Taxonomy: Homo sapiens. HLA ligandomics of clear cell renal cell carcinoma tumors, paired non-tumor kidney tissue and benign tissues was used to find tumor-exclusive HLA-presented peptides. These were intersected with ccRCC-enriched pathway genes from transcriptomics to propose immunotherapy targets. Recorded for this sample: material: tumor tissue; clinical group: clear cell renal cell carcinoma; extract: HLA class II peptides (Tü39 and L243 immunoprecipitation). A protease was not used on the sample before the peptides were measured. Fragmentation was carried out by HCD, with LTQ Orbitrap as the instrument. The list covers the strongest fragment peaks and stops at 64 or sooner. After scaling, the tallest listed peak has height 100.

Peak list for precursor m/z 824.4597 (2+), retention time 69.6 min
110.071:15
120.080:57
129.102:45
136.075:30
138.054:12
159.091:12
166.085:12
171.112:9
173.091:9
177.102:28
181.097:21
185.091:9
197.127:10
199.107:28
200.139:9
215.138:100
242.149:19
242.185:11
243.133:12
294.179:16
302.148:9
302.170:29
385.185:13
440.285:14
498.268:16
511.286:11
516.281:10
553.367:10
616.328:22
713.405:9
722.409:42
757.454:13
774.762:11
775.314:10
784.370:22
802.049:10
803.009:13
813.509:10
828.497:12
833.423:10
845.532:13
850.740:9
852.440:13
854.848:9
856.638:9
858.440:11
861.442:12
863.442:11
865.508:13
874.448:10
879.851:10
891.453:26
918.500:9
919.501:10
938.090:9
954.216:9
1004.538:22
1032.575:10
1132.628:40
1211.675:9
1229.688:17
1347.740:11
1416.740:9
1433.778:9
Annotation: 120.080 -> imm. F; 171.112 -> internal-PT-CO; 177.102 -> a2; 181.097 -> internal-PT-H2O; 185.091 -> internal-SP; 197.127 -> y2-H2O; 199.107 -> internal-PT; 215.138 -> y2; 242.185 -> internal-IK; 302.148 -> b3; 302.170 -> y3; 385.185 -> b4-H2O; 440.285 -> internal-PTIK; 498.268 -> b5-H2O; 516.281 -> b5; 553.367 -> internal-PTIKI; 616.328 -> y6; 713.405 -> y13-H2O++; 722.409 -> y13++; 757.454 -> b7; 891.453 -> y8; 1004.538 -> y9; 1032.575 -> b9; 1132.628 -> y10; 1416.740 -> b13-NH3; 1433.778 -> b13
Leading candidate: GFPTIKIFQKGESPV 0.99
Backbone bonds with an ion: 8 of 14 | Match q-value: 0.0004 | From protein: Protein disulfide-isomerase A6 (PDIA6, Q15084) | Protein positions: 236-250 | Protein's organism: Homo sapiens | Measured neutral mass: 1646.905 Da